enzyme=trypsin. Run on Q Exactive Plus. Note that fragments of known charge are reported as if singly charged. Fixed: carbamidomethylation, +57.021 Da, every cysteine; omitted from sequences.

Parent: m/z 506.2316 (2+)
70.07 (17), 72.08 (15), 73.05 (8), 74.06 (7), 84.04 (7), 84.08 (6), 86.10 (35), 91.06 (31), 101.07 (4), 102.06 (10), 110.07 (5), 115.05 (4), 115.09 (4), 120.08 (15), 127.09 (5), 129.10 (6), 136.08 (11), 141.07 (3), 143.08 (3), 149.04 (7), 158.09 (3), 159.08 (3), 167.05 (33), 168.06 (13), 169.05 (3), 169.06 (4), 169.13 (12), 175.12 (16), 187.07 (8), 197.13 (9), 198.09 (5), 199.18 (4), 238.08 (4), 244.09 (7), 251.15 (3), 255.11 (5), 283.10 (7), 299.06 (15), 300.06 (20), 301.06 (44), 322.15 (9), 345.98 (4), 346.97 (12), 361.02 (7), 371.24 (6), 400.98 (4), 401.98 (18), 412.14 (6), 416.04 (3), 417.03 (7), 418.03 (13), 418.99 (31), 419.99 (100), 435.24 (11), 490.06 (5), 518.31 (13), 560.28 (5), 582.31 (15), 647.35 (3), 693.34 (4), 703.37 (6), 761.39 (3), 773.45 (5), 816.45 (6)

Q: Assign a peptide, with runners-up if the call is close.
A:
1) EGGGEFLM(ox)R | confident

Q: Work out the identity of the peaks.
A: [(84.04, "imm. E-H2O"), (86.10, "imm. L/I"), (102.06, "a_1"), (120.08, "imm. F"), (158.09, "y_1-NH3"), (159.08, "a_2"), (169.06, "b_2-H2O"), (175.12, "y_1"), (187.07, "b_2"), (244.09, "b_3"), (283.10, "b_4-H2O"), (322.15, "y_2"), (371.24, "y_3-CH4SO"), (412.14, "b_5-H2O"), (435.24, "y_3"), (518.31, "y_4-CH4SO"), (582.31, "y_4"), (647.35, "y_5-CH4SO"), (693.34, "y_5-H2O"), (761.39, "y_7-CH4SO")]